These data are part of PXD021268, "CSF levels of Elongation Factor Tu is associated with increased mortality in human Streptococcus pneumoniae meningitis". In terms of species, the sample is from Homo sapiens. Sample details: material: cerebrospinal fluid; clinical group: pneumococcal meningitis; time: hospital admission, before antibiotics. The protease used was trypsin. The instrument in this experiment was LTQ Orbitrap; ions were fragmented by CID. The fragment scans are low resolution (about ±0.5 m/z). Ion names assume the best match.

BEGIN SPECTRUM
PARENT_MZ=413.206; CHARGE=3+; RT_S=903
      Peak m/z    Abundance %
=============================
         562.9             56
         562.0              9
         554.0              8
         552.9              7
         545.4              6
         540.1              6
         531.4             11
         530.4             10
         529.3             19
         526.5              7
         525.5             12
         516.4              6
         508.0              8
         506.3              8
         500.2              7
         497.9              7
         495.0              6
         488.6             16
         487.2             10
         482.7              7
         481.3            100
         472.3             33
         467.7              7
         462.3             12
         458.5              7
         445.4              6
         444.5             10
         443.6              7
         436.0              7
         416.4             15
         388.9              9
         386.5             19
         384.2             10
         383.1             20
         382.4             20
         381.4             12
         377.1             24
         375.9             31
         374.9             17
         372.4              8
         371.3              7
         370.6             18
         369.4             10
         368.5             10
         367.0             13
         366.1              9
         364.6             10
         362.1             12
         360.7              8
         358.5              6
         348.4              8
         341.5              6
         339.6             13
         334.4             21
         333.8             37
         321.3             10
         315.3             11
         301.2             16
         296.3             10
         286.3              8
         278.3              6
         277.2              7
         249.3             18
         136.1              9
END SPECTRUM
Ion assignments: y3 +APK = 315.3, y8++ = 481.3, y9++ +Y = 562.9, b2 +IY = 277.2, b5++ +H[Carbamidomethyl]SH = 348.4, b7++ +ID = 462.3, b8++ +A = 497.9, a2 = 249.3, immonium Y = 136.1
Candidate: IYH[Carbamidomethyl]SHIDAPK
Est. probability: 20%
Lower-ranked matches: IYHSH[Carbamidomethyl]IDAPK 5%; IYHSHID[Carbamidomethyl]APK 5%; something unlisted 70%
The peaks do not settle the modification site.